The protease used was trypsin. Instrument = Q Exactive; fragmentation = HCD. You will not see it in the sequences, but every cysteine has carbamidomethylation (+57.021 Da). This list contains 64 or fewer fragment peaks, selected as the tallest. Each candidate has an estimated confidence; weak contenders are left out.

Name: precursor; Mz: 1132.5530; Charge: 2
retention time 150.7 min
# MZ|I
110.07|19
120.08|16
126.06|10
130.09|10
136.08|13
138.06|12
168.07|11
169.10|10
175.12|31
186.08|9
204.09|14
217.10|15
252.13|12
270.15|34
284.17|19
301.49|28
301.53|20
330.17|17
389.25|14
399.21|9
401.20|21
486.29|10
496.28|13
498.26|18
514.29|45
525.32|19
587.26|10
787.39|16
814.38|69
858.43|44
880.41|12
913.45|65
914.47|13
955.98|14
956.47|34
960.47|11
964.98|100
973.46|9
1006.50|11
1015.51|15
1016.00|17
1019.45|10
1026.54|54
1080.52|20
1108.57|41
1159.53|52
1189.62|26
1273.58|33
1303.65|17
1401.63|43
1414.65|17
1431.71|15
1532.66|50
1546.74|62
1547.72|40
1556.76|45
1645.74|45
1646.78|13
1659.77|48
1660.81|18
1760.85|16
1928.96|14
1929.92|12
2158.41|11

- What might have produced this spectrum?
  FSTPATLDQNYIVCELQHK
P(correct): 99%

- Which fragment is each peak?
    284.17 y2+
  525.32 y4+
  814.38 y6+
  913.45 y7+
  1026.54 y8+
  1189.62 y9+
  1303.65 y10+
  1431.71 y11+
  1546.74 y12+
  1760.85 y14+
  1928.96 y16+
  964.98 y16++
  1015.51 y17++
  130.09 y1-NH3+
  1414.65 y11-NH3+
  955.98 y16-H2O++
  956.47 y16-NH3++
  1006.50 y17-H2O++
  217.10 b2-H2O+
  169.10 int(PA)
  252.13 int(TPA-H2O)
  270.15 int(TPA)
  330.17 int(TLD)
  401.20 int(ATLD)
  498.26 int(PATLD)
  110.07 immonium H
  120.08 immonium F
  136.08 immonium Y

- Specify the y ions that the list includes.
  y2, y4, y6, y7, y8, y9, y10, y11, y12, y14, y16 and y17.

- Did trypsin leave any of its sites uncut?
  None present.

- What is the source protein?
  Probable ATP-dependent RNA helicase DDX10 (DDX10, Q5ZJF6, Gallus gallus), residues 286 to 304.